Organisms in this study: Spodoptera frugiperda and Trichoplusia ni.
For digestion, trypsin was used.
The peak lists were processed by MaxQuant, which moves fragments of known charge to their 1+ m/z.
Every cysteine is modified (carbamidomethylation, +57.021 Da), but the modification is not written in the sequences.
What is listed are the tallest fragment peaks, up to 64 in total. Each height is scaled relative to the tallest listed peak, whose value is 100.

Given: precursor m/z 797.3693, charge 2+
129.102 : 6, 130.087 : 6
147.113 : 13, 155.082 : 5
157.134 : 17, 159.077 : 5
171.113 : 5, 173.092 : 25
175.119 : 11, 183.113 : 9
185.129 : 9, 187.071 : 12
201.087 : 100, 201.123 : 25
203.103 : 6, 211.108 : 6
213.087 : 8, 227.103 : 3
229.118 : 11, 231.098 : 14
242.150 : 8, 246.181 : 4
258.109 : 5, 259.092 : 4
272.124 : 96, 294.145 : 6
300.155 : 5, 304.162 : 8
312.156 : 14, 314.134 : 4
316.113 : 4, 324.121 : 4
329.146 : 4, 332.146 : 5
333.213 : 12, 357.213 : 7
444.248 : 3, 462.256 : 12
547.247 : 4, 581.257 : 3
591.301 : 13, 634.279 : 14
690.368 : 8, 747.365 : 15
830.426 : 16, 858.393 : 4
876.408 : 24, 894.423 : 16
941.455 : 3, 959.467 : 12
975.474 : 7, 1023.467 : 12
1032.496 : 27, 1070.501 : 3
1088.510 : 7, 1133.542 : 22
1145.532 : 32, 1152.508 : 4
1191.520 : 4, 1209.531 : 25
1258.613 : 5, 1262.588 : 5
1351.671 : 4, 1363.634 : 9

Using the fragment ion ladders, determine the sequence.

With a charge of 2+, the precursor at m/z 797.3693 amounts to 1592.724 Da as a neutral molecule.

With water plus a proton (19.018) as the starting point, the y ladder from the C-terminus reads:
y1 147.113: +128.095 = K
y2 246.181: +99.068 = V
y3 333.213: +87.032 = S
y4 462.256: +129.043 = E
y5 591.301: +129.045 = E
y6 690.368: +99.067 = V
y8 894.423: +204.055 = possibly G + M(+15.99)
y9 1023.467: +129.044 = E
y10 1152.508: +129.041 = E
y11 1209.531: +57.023 = G
What remains between the final y ion and the whole peptide (MH+)? 384.20 = a stretch that the mass alone does not identify

b series (read from the N-terminus; start 1.007, a proton):
b2 201.087: +200.080 = possibly A + E
b3 272.124: +71.037 = A

Joining the ladders at b 272.124 and y 1209.531: 113.08 = L/I

Putting the steps together: [200.080 Da]ALGEE[204.055 Da]VEESVK. This is not a full sequence. Each L may be isoleucine.

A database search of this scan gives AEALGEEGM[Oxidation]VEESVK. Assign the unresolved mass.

200.080: AE, 200.080 by calculation
204.055: GM[Oxidation], 204.057 by calculation
The whole peptide comes to 1592.724 Da, against 1592.724 measured.

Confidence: 0.99
Peak annotations:
y1	147.113
y2	246.181
y3	333.213
y4	462.256
y5	591.301
y6	690.368
y8	894.423
y9	1023.467
y10	1152.508
y11	1209.531
b2	201.087
b3	272.124
y1-H2O	129.102
y1-NH3	130.087
y4-H2O	444.248
y8-CH4SO	830.426
y8-H2O	876.408
y9-CH4SO	959.467
y10-CH4SO	1088.510
y11-CH4SO	1145.532
y11-H2O	1191.520
y12-CH4SO	1258.613
a2	173.092
int AL-CO	157.134
int GE-CO	159.077
int LG	171.113
int AL	185.129
int GE	187.071
int VE-CO	201.123
int VE-H2O	211.108
int VE	229.118
int EE-CO	231.098
int ALG	242.150
int EE	259.092
int LGE	300.155
int GEE	316.113